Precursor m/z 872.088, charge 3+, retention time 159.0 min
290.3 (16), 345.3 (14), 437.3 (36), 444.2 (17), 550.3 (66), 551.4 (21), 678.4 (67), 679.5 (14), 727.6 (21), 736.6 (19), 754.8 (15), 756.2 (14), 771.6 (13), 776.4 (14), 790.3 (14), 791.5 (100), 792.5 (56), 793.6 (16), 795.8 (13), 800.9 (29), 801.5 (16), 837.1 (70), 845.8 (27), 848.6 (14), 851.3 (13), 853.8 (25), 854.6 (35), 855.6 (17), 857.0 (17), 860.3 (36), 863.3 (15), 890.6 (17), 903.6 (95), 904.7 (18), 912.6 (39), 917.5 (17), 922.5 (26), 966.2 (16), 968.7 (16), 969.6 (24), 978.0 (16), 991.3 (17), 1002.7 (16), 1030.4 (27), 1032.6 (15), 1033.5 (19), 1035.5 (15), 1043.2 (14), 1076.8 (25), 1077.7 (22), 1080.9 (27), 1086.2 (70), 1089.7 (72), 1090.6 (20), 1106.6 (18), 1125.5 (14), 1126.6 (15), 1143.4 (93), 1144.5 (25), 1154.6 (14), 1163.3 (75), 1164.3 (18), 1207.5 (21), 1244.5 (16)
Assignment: DNDVSEEQLITYTDTVLQLFDR
Confidence: very high
Mods: none; Elemental formula: C113H176N28O43; Matched intensity: 57%; Cleavages seen: 13 of 21; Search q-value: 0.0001; Neutral mass: 2613.242 Da
Matched peaks:
y3 437.3
y4 550.3
y5 678.4
y6 791.5
y7 890.6
y9 1106.6
y10 1207.5
y12^2 736.6
y16^2 978.0
y18^2 1086.2
b4 444.2
b9 1030.4
b10 1143.4
b11 1244.5
b13^2 754.8
b16^2 912.6
b19^2 1089.7
b20^2 1163.3
b10-H2O 1125.5
b15-H2O^2 853.8
b16-H2O^2 903.6
y4 iso1 551.4
y5 iso1 679.5
y6 iso1 792.5
b10 iso1 1144.5

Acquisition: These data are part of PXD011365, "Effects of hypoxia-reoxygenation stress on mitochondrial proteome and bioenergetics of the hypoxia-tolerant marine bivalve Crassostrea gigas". The analysed material came from Magallana gigas. The sample: material: gill mitochondria; extract: phosphoprotein-enriched mitochondrial proteins. The proteins were cleaved with trypsin. The experiment used CID for fragmentation. Fragment m/z values are accurate only to about 0.5.